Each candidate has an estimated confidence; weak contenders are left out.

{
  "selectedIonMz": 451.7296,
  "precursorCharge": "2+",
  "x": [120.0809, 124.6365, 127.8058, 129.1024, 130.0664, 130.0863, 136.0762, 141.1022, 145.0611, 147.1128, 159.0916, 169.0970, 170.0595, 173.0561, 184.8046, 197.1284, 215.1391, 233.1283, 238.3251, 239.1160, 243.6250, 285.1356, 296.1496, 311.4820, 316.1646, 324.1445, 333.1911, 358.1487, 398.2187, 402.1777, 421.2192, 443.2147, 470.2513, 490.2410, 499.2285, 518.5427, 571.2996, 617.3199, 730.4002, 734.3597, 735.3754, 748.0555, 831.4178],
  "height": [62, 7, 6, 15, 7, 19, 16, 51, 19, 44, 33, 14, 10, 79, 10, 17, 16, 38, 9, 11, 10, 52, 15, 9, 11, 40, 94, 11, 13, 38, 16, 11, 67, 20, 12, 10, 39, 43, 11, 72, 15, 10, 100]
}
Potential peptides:
#1 APYTHWK (0.99)
PTMs: none
Chemical formula: C44H59N11O10
Monoisotopic mass: 901.4446 Da
Precursor error: +0.0 ppm
Explained intensity: 58%
Bond coverage: 6 of 6
Neutral mass: 901.445 Da
Specificity: one end was not made by the enzyme
Marked peaks: 129.1024 y1-18, 130.0863 y1-17, 136.0762 immonium Y, 141.1022 a2, 147.1128 y1, 159.0916 immonium W, 169.0970 b2, 239.1160 TH internal, 296.1496 HW-28 internal, 316.1646 y2-17, 324.1445 HW internal, 333.1911 y2, 402.1777 YTH internal, 443.2147 p-17(2+), 470.2513 y3, 499.2285 PYTH internal, 571.2996 y4, 734.3597 y5, 831.4178 y6

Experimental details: The study's record names Spodoptera frugiperda and Trichoplusia ni. Sample details: strain: High Five; material: cells; extract: tryptic peptides, high pH reversed-phase prefractionated; method: MaxQuant Andromeda peak list, HCD FTMS. The enzyme used for digestion was trypsin. Note that fragments of known charge are reported as if singly charged.